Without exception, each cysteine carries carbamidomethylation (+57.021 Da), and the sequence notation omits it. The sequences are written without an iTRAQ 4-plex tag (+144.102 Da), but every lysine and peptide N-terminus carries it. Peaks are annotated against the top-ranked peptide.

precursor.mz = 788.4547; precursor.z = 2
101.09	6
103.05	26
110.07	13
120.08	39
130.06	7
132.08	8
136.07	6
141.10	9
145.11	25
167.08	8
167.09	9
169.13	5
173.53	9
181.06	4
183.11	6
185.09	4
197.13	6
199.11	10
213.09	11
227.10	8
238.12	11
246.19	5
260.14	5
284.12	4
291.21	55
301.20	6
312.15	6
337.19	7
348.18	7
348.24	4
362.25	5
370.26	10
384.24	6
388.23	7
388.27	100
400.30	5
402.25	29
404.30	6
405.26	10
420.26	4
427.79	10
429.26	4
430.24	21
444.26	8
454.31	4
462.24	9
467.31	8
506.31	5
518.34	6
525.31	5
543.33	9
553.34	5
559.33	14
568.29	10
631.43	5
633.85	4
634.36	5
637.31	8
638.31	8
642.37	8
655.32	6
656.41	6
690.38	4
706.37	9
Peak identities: {"291.21": "y1 +K", "405.26": "y2 +N", "518.34": "y3 +I", "631.43": "y4 +L", "260.14": "b1 +D", "430.24": "b3 +GI", "543.33": "b4 +I", "656.41": "b5 +L", "388.23": "y2-NH3", "525.31": "b4-H2O", "402.25": "a3", "145.11": "cleaved tag"}
Sequence: DGIILCELINK
Posterior probability: 99%
Formula: C64[13C]6H122N16[15N]2O20S | Explained intensity: 26% | Bonds covered: 8 of 10 | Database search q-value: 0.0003 | Protein match: Calponin-3 (CNN3, Q15417) | Location: 54-64 | Order not shown by the fragments: G2-I3, C6-E7

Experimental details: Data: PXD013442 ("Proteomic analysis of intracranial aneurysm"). Derived from Homo sapiens. The sample: material: brain vessel tissue; groups in itraq mix: control and three intracranial aneurysm subgroups (pooled). Digestion was done with trypsin. Spectra from LTQ Orbitrap, fragmentation method HCD.